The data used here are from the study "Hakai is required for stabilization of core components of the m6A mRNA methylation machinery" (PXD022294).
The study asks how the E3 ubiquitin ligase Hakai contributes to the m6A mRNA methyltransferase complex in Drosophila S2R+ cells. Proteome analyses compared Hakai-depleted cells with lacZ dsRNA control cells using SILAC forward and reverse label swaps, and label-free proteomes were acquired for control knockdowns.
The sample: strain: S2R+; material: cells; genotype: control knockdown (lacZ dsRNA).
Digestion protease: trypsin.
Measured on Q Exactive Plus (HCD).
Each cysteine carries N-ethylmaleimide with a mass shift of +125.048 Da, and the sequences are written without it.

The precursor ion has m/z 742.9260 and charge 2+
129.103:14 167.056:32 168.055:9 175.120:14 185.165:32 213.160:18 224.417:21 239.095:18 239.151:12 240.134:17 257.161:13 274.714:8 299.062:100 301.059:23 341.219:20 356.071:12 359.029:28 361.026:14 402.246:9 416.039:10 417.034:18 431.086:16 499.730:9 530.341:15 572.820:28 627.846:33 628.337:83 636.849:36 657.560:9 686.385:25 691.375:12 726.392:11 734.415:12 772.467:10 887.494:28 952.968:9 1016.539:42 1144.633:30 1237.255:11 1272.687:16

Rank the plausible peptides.
LVQKEDELKQVR (confident, 99%)

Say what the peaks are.
628.337  y10-NH3^2
1016.539  y8
636.849  y10^2
627.846  y10-H2O^2
185.165  a2
1144.633  y9
572.820  y9^2
887.494  y7
686.385  y11^2
341.219  b3
213.160  b2
1272.687  y10
530.341  y4
175.120  y1
257.161  y2-NH3
734.415  parent-NH3^2
772.467  y6
402.246  y3

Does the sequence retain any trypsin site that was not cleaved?
Number missed: 2, directly after K4 and K9.

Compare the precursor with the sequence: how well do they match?
The computed m/z is 742.9252; the error is therefore +1.1 ppm.